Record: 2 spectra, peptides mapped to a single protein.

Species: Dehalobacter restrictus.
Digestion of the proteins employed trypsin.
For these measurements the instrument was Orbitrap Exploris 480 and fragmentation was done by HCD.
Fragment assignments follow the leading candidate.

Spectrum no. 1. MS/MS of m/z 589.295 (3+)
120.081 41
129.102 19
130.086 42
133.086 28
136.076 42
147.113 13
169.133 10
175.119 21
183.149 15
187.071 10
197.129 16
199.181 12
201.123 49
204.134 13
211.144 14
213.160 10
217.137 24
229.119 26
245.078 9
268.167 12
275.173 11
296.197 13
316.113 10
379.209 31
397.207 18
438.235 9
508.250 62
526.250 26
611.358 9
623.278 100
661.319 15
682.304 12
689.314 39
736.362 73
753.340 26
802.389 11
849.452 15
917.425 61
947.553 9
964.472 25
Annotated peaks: y5 (623.278), y6 (736.362), y4 (508.250), b8 (917.425), int LD-CO (201.123), immonium Y (136.076), immonium F (120.081), b6 (689.314), y3 (379.209), int LD (229.119), b5 (526.250), y8 (964.472), y1 (175.119), b4 (397.207), a2 (183.149), y7 (849.452), a6 (661.319), b2 (211.144), b3 (268.167), int GE (187.071), int GEE (316.113), int DE (245.078)
Rank 1: PLGEEYLDILDEGFR (secure, 99%)

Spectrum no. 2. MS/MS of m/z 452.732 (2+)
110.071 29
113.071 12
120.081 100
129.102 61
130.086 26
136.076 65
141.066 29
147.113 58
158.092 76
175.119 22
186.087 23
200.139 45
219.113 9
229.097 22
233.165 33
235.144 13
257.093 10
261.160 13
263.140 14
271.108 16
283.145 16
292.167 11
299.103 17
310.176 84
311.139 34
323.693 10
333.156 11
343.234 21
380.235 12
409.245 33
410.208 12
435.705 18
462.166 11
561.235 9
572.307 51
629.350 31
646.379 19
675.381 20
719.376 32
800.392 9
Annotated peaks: immonium F (120.081), y2 (310.176), a2 (158.092), immonium Y (136.076), y1-H2O (129.102), y1 (147.113), y4 (572.307), int FY (311.139), y3 (409.245), y5 (719.376), y1-NH3 (130.086), b2 (186.087), int FY-CO (283.145), int YV (263.140), int YV-CO (235.144), int FYV (410.208), y2-H2O (292.167), b3 (333.156), int AF (219.113)
Rank 1: NAFYVYK (secure, 99%)

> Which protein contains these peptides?
Oligopeptidase F (pepF, A0A857DHE3).

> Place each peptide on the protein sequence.
PLGEEYLDILDEGFR (331-345), NAFYVYK (518-524).

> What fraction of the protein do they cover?
Coverage by residue: 22 of 599 (4%).